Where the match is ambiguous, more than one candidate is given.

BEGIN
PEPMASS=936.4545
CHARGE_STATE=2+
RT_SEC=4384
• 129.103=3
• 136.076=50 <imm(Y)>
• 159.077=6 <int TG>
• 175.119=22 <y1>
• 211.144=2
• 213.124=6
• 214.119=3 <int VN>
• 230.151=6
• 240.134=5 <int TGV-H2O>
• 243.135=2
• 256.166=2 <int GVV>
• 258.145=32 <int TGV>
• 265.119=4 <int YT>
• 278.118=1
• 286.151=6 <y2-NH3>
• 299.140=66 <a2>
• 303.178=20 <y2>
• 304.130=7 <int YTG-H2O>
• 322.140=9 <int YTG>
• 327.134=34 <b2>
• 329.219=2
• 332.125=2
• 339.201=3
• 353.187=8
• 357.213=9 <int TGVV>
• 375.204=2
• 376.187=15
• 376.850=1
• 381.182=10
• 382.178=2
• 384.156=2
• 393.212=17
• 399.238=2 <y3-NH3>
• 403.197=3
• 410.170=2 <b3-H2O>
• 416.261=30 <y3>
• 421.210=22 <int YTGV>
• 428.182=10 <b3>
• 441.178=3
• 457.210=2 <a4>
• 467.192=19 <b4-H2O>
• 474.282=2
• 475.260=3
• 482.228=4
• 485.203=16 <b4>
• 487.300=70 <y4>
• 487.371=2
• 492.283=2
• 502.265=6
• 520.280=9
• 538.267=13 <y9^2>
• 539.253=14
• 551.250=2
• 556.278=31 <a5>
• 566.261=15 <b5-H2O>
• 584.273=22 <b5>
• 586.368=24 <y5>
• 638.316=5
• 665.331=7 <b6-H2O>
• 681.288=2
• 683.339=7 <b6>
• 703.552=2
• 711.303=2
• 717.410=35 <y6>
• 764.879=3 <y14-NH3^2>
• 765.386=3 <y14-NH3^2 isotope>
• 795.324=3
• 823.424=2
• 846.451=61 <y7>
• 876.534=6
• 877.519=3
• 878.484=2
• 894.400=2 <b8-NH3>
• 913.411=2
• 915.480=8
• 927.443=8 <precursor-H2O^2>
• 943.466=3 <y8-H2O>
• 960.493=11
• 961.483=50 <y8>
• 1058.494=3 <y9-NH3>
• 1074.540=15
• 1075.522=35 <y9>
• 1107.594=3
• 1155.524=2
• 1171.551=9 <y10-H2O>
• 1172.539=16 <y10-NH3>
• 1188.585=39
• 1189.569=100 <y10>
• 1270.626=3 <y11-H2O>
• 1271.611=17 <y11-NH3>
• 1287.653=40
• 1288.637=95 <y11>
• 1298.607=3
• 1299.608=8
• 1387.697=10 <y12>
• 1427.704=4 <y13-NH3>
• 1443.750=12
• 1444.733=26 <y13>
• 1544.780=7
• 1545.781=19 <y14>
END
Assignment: YYTGVVNNN(+0.98)EMVALQR
Posterior probability: 85%
Lower-ranked matches: YYTGVVNN(+0.98)NEMVALQR 10%
Localization is not certain.
Formula: C81H126N22O27S; Calculated monoisotopic mass: 1870.8883 Da; Error: +3.3 ppm; Bonds covered: 14 of 15; Organism: Homo sapiens; Order taken from the database: none

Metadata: Sample: Homo sapiens. Recorded for this sample: method: label-free. The proteins were cleaved with trypsin. How were the ions fragmented? By HCD.